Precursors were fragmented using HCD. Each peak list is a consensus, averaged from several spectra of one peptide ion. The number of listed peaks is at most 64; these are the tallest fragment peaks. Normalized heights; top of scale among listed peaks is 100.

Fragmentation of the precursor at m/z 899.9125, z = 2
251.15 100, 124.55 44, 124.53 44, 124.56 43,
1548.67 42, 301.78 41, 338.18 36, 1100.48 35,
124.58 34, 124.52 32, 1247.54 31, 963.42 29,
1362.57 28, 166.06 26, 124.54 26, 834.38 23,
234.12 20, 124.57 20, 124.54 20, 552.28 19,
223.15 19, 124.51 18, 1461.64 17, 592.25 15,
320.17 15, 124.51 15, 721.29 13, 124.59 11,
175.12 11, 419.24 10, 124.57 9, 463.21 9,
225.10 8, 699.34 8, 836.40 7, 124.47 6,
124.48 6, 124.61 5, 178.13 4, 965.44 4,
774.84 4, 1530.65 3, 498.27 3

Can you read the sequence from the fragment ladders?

The precursor m/z of 899.9125 at charge 2+ translates to a neutral mass of 1797.810 Da.

y ladder from the C-terminus, baseline water + proton = 19.018:
y1 175.12: +156.10 = R
y? 463.21: +288.09 = residues left unassigned
y? 592.25: +129.04 = E
y? 721.29: +129.04 = E
y? 834.38: +113.09 = L/I
y? 963.42: +129.04 = E
y? 1100.48: +137.06 = H
y? 1247.54: +147.06 = F
y? 1362.57: +115.03 = D
y? 1461.64: +99.07 = V
y? 1548.67: +87.03 = S
Beyond the last y ion, up to the whole peptide (MH+): 250.15 = a gap that may be H + L/I (this step gives no order)

With a proton (1.007) as the starting point, the b ladder from the N-terminus reads:
b2 251.15: +250.14 = a gap that may be H + L/I (this step gives no order)
b3 338.18: +87.03 = S
b5 552.28: +214.10 = a gap that may be D + V (this step gives no order)
b6 699.34: +147.06 = F
b7 836.40: +137.06 = H
b8 965.44: +129.04 = E

Combined: [250.14 Da]SVDFHELEE[288.09 Da]R. These steps give only the mass of each gap. L = Leu or Ile.

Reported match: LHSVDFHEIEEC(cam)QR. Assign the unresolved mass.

- LH: calculated 250.143, observed 250.14
- C(cam)Q: calculated 288.089, observed 288.09
Calculated mass 1797.810 Da; observed 1797.810 Da.

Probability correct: 99%
Peak assignments:
175.12  y1
223.15  a2
225.10  int. HS
251.15  b2
320.17  b3-H2O
338.18  b3
419.24  b4-H2O
463.21  y3
552.28  b5
592.25  y4
699.34  b6
721.29  y5
774.84  y12²⁺
834.38  y6
836.40  b7
963.42  y7
965.44  b8
1100.48  y8
1247.54  y9
1362.57  y10
1461.64  y11
1530.65  y12-H2O
1548.67  y12